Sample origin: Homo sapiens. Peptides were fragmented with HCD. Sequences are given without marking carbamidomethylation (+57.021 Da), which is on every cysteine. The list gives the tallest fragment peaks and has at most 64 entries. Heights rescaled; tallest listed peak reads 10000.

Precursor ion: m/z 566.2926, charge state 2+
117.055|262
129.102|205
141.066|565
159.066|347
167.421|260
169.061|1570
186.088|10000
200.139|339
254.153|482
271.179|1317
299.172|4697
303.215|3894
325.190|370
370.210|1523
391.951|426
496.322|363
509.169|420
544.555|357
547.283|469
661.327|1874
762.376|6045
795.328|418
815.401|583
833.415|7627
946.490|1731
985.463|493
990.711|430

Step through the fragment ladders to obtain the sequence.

With m/z 566.2926 and charge 2+, the precursor has a neutral mass of 1130.571 Da.

y ladder from the C-terminus, baseline water + proton = 19.018:
y2 303.215: +284.197 = perhaps K + R (order unknown)
y4 547.283: +244.068 = perhaps D + E (order unknown)
y5 661.327: +114.044 = N
y6 762.376: +101.049 = T
y7 833.415: +71.039 = A
y8 946.490: +113.075 = L/I
From the final y ion to the whole peptide (MH+): 185.09 = perhaps A + N, or G + Q (order unknown)

b ladder (N-terminus first), start = proton (1.007):
b2 186.088: +185.081 = perhaps A + N, or G + Q (order unknown)
b3 299.172: +113.084 = L/I
b4 370.210: +71.038 = A
b 985.463: +615.253 = a gap (residues unknown)
Interval from the last b ion to the full peptide (MH+ less H2O): 128.10 = K

Across the two ladders, b 985.463 to the complement of y 303.215: 156.09 = R

Combined: [185.081]LATN[244.068]RK. These steps give only the mass of each gap. Mass does not tell L from I, so L stands for either.

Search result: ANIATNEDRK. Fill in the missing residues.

AN weighs 185.080, for the gap of 185.081.
ED weighs 244.070, for the gap of 244.068.
Whole peptide: calculated 1130.568 Da, measured 1130.571.

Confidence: 99%
Peaks accounted for: y1-H2O at 129.10; b2-NH3 at 169.06; b2 at 186.09; a3 at 271.18; b3 at 299.17; y2 at 303.22; b4 at 370.21; y4 at 547.28; y5 at 661.33; y6 at 762.38; y7-H2O at 815.40; y7 at 833.42; y8 at 946.49; b9 at 985.46